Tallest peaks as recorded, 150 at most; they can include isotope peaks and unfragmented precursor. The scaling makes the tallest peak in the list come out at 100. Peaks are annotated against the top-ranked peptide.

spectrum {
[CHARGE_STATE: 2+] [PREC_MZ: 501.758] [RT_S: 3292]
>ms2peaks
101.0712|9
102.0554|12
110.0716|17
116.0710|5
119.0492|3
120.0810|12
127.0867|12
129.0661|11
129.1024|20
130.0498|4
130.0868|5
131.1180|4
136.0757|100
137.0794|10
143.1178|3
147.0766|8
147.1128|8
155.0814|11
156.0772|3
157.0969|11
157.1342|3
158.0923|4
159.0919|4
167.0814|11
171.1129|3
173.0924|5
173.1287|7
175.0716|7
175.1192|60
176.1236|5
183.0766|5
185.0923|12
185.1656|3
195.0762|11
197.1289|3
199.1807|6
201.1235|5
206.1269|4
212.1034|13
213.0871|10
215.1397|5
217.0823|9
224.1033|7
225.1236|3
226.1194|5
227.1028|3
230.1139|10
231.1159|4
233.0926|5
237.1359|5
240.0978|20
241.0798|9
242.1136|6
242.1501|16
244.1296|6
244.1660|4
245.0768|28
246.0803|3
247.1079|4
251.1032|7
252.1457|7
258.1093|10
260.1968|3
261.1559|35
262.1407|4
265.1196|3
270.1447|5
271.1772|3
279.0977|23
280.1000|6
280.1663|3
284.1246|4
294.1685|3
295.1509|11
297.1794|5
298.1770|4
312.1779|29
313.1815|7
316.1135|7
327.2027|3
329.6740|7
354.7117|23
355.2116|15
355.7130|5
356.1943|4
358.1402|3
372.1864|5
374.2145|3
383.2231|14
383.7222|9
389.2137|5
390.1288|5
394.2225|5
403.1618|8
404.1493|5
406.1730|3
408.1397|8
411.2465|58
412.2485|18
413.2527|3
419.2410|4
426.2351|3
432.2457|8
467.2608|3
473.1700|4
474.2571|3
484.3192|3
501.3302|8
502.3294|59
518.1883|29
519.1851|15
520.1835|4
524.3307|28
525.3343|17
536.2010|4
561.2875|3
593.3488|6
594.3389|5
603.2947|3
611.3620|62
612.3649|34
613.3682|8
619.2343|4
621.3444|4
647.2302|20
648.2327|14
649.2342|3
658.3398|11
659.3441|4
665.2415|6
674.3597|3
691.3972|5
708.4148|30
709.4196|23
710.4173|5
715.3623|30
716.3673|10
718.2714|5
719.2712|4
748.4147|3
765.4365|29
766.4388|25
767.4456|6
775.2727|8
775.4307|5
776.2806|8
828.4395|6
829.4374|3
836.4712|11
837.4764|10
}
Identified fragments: 147.11: y(1) +K, 262.14: y(2) +D, 432.25: y(4) +GL, 561.29: y(5) +E, 658.34: y(6) +P, 329.67: y(6)(2+), 715.36: y(7) +G, 828.44: y(8) +L, 175.07: b(2) +SS, 129.10: y(1)-H2O, 130.09: y(1)-NH3, 244.13: y(2)-H2O, 270.14: b(3)-H2O, 147.08: a(2), 102.06: immonium E, 659.34: y(6) iso1, 716.37: y(7) iso1, 829.44: y(8) iso1
Match: SSLGPEGLDK (0.90)
PTMs: none
Theoretical neutral mass: 1001.5029 Da
Cleavages seen: 7 of 9
Residues whose order the peaks leave open: G7-L8
Further peaks fit a co-eluting peptide: QEYDEAGPSIVHR (3+), giving 175.12: y(1), 258.11: b(2), 312.18: y(2), 411.25: y(3), 524.33: y(4), 536.20: b(4), 611.36: y(5), 665.24: b(5), 708.41: y(6), 765.44: y(7), 836.47: y(8)

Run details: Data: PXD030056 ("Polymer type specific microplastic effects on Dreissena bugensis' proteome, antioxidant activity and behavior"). The material is from Dreissena rostriformis bugensis. Cleaved with trypsin. MS/MS acquired on Q Exactive HF-X.